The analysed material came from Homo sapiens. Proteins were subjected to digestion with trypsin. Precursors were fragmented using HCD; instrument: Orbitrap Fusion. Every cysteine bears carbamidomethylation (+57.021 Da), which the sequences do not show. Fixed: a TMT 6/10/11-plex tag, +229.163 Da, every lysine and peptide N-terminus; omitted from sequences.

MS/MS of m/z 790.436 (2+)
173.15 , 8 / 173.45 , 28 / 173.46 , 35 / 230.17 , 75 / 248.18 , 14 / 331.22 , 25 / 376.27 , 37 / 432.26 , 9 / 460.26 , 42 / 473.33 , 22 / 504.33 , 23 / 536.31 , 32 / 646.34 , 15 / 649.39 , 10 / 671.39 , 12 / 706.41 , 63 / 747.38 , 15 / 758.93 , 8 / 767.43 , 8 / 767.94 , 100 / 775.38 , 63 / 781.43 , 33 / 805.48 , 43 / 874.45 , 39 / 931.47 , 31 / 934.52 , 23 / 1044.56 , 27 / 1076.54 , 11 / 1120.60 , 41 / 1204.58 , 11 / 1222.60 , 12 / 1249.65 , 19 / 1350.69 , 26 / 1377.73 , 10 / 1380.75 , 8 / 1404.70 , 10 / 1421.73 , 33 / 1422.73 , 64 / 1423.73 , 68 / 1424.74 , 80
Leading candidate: TEWEVGICK - 0.99
Modifications: only the fixed ones
Formula: C65[13C]8H116N14[15N]2O20S
Calculated monoisotopic mass: 1578.8482 Da
Explained intensity: 53%
Organism: Homo sapiens
Precursor neutral mass: 1578.857 Da
Annotated peaks: cleaved tag 230.17, b1 331.22, y1 376.27, a2 432.26, b2 460.26, y2 536.31, b3 646.34, y3 649.39, y4 706.41, a4 747.38, b4 775.38, precursor-H2O(2+) 781.43, y5 805.48, b5 874.45, b6 931.47, y6 934.52, b7 1044.56, y7 1120.60, b8 1204.58, y8 1249.65